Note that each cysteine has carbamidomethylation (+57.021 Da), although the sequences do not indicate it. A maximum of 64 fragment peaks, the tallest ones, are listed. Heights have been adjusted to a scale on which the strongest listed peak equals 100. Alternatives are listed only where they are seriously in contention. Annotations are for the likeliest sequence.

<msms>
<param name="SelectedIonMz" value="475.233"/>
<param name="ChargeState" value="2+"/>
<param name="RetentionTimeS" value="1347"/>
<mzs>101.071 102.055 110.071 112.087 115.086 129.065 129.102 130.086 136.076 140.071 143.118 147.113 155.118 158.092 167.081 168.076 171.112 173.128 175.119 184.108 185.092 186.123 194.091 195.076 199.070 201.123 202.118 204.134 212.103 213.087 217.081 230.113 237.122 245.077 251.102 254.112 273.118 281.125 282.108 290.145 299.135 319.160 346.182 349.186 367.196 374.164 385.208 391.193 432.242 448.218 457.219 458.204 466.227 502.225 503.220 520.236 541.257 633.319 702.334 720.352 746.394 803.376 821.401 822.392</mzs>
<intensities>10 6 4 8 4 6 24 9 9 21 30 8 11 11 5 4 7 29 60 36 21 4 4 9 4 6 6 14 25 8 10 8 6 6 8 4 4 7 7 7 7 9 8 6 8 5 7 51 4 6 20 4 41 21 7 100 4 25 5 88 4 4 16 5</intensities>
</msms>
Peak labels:
* 175.119 = y1
* 290.145 = y2
* 391.193 = y3
* 520.236 = y4
* 633.319 = y5
* 720.352 = y6
* 821.401 = y7
* 230.113 = b2
* 158.092 = y1-NH3
* 273.118 = y2-NH3
* 374.164 = y3-NH3
* 502.225 = y4-H2O
* 702.334 = y6-H2O
* 212.103 = b2-H2O
* 213.087 = b2-NH3
* 299.135 = b3-H2O
* 541.257 = b5-H2O
* 101.071 = a1
* 202.118 = a2
* 466.227 = prec-H2O^2
* 173.128 = SI-CO internal
* 199.070 = TD-H2O internal
* 201.123 = SI internal
* 217.081 = TD internal
* 102.055 = imm. E
* 112.087 = imm. R-NH3
Hits:
  QTSIETDR: 99%
Monoisotopic mass: 948.4512 Da
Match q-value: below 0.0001
Organism: Homo sapiens
Neutral mass: 948.451 Da
Order not fixed by the main ion series: none

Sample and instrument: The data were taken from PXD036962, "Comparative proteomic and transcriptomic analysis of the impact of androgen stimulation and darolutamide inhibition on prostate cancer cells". Material from Homo sapiens was analysed. Sample details: strain: VCaP; material: prostate cancer cell line. Proteolysis was carried out with trypsin. Spectra were acquired by HCD fragmentation; the instrument was Q Exactive Plus.